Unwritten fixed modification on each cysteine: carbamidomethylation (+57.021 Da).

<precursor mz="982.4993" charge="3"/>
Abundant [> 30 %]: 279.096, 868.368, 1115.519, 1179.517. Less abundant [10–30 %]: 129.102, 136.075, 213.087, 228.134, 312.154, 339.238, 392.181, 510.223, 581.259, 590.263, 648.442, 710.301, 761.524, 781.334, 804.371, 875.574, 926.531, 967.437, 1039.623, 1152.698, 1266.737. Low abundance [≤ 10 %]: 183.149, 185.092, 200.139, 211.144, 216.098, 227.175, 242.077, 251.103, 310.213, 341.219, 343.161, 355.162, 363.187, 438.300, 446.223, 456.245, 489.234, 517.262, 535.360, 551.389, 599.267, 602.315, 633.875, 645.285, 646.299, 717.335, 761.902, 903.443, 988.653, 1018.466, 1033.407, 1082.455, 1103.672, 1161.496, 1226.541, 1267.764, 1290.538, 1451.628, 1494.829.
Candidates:
#1 YDLPIKPVILNLDGSQPDVSAEAM(ox)TDK (prob. 0.99)
Mods: oxidation on M24
Theoretical neutral mass: 2944.4740 Da
Share of listed intensity explained: 88%
Precursor neutral mass: 2944.476 Da
Stretches of unproven order: Y1-D2, K6-V8, L12-D13, G14-Q16, T25-K27
Marked peaks: 129.10 (y1-H2O), 136.08 (immonium Y), 183.15 (internal-LP-CO), 185.09 (internal-PD-CO), 200.14 (internal-LN-CO), 211.14 (internal-LP), 213.09 (internal-PD), 216.10 (internal-SQ), 227.18 (internal-IL), 228.13 (internal-LN), 251.10 (a2), 279.10 (b2), 310.21 (internal-PVI), 312.15 (internal-PDV), 339.24 (internal-PIK), 341.22 (internal-ILN), 343.16 (internal-NLD), 363.19 (y3), 392.18 (b3), 446.22 (y4-CH4SO), 456.25 (internal-LNLD), 489.23 (b4), 510.22 (y4), 517.26 (y5-CH4SO), 535.36 (internal-PIKPV), 581.26 (y5), 590.26 (y11^2), 599.27 (internal-PDVSAE), 602.32 (b5), 633.88 (b11^2), 645.29 (y12-H2O^2), 646.30 (y6-CH4SO), 648.44 (internal-PIKPVI), 710.30 (y6), 717.34 (y7-CH4SO), 781.33 (y7), 804.37 (y8-CH4SO), 868.37 (y8), 903.44 (y9-CH4SO), 926.53 (b8), 967.44 (y9), 1018.47 (y10-CH4SO), 1039.62 (b9), 1082.46 (y10), 1115.52 (y11-CH4SO), 1152.70 (b10), 1161.50 (y11-H2O), 1179.52 (y11), 1266.74 (b11), 1290.54 (y12-NH3), 1451.63 (y14)

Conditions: Proteins were cut into peptides with trypsin. Which instrument and fragmentation? Q Exactive and HCD.